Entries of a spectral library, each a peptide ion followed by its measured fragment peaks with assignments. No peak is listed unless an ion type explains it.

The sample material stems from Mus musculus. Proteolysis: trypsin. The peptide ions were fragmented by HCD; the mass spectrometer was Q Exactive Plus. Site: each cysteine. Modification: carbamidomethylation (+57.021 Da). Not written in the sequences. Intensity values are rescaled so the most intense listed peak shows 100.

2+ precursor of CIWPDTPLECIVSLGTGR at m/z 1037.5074
159.0902 40 Imm-W
175.1182 36 y1
258.1424 17 internal SLG
314.1337 59 internal PDT
390.2093 30 y4
590.3229 26 y6
651.3373 20 y12 2+
689.3906 17 y7
807.9113 20 y15 2+
962.5021 33 y9
1091.5406 23 y10
1301.6797 100 y12
1402.7390 18 y13
1614.8042 21 y15
Confidence: 0.99

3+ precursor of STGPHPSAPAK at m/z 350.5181
74.0606 6 y1 2+
84.0812 41 Imm-K-NH3
110.0714 38 Imm-H
129.1021 100 y1-H2O
130.0863 21 y1-NH3
147.1125 23 y1
161.0919 19 a2
171.0762 5 b2-H2O
189.0868 9 b2
218.1497 4 y2
285.6652 6 y6 2+
292.1402 12 internal GPH
315.2021 21 y3
354.1950 9 y7 2+
386.2395 6 y4
393.1868 4 internal TGPH
431.2321 12 y9 2+
473.2712 7 y5
570.3229 38 y6
Confidence: 0.99

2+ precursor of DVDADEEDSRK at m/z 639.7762
129.1022 26 y1-H2O
147.1130 44 y1
187.1076 100 a2
215.1031 31 b2
330.1300 29 b3
390.2484 7 y3
475.2183 12 y8 2+
532.7277 12 y9 2+
634.3107 8 y5
763.3575 27 y6
878.3759 36 y7
949.4184 12 y8
1064.4327 32 y9
Confidence: 0.99

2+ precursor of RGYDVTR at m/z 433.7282
72.0812 25 Imm-V
74.0607 23 Imm-T
112.0872 22 Imm-R-NH3
136.0754 32 Imm-Y
157.1082 12 y1-H2O
158.0920 28 y1-NH3
175.1186 100 y1
259.1405 12 y2-NH3
375.2341 52 y3
424.7208 5 parent-H2O 2+
425.2155 63 parent-NH3 2+
475.1931 19 b4-NH3
492.2187 69 b4
574.2633 5 b5-NH3
591.2872 19 b5
664.3372 9 a6
692.3340 9 b6
710.3464 20 y6
Confidence: 0.98

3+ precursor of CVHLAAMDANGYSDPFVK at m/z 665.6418
147.1124 50 y1
232.1080 50 a2
246.1800 20 y2
397.1646 30 b3
490.3018 100 y4
510.2508 23 b4
581.2847 38 b5
652.3236 60 b6
692.3617 46 y6
783.3707 16 b7
898.3879 34 b8
912.4459 30 y8
969.4248 16 b9
Confidence: 0.99